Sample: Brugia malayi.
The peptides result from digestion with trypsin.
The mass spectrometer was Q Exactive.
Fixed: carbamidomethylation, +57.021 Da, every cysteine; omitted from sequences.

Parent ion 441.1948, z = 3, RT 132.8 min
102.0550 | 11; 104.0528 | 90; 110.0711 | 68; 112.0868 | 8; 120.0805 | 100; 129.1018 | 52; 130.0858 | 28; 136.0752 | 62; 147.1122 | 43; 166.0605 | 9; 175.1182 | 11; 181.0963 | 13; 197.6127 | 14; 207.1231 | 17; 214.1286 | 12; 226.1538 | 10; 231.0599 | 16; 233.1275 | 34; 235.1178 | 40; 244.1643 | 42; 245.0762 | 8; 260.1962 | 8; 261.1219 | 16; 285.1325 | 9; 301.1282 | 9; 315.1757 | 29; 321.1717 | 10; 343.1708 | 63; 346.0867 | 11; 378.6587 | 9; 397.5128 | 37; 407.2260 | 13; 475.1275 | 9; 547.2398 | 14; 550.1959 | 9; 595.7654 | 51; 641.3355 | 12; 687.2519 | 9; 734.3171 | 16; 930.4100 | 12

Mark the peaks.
{"immonium E": 102.0550, "immonium M": 104.0528, "immonium H": 110.0711, "y1-H2O": 129.1018, "y1-NH3": 130.0858, "immonium Y": 136.0752, "y1": 147.1122, "int(PH-CO)": 207.1231, "y2-H2O": 226.1538, "int(PY-CO)": 233.1275, "int(PH)": 235.1178, "y2": 244.1643, "int(PY)": 261.1219, "int(HY)": 301.1282, "y5²⁺": 321.1717, "y9³⁺": 397.5128, "y3": 407.2260, "y8²⁺": 547.2398, "int(PYCE)": 550.1959, "y9²⁺": 595.7654, "y5": 641.3355, "y7": 930.4100}

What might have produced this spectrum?
1. MPYCEPHYPK	99%